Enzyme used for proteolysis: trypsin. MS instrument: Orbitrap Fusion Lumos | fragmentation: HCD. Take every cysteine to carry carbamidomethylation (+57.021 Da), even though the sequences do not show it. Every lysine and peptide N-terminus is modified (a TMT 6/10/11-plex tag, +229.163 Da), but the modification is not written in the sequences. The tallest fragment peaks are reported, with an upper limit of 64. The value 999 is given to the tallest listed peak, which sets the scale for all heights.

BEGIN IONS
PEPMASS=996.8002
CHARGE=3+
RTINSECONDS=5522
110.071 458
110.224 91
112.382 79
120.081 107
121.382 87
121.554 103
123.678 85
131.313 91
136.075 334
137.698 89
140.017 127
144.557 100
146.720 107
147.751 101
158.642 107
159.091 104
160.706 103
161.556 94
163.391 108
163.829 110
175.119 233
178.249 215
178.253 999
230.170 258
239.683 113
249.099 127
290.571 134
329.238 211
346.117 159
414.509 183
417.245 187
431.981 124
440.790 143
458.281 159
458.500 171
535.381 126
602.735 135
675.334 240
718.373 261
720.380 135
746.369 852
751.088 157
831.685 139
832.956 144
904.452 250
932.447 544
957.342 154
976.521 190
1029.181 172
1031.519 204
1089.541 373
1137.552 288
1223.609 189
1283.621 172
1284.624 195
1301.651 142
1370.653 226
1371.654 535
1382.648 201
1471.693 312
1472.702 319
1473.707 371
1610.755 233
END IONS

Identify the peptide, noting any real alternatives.
VECGAWVGYEHTSFCGQQFVLER
Reliability: 99%
Not ruled out: none

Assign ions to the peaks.
110.07: imm(H)
120.08: imm(F)
136.08: imm(Y)
159.09: imm(W)
175.12: y1
230.17: cleaved tag
329.24: b1
346.12: CGQ internal
417.25: y3
458.28: b2
675.33: b4
718.37: a5
746.37: b5
904.45: a6
932.45: b6
976.52: y8
1031.52: b7
1283.62: y10
1284.62: y10 isotope
1370.65: y11
1471.69: y12
1472.70: y12 isotope
1473.71: y12 2nd isotope

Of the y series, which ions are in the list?
y1, y3, y8, y10, y11 and y12.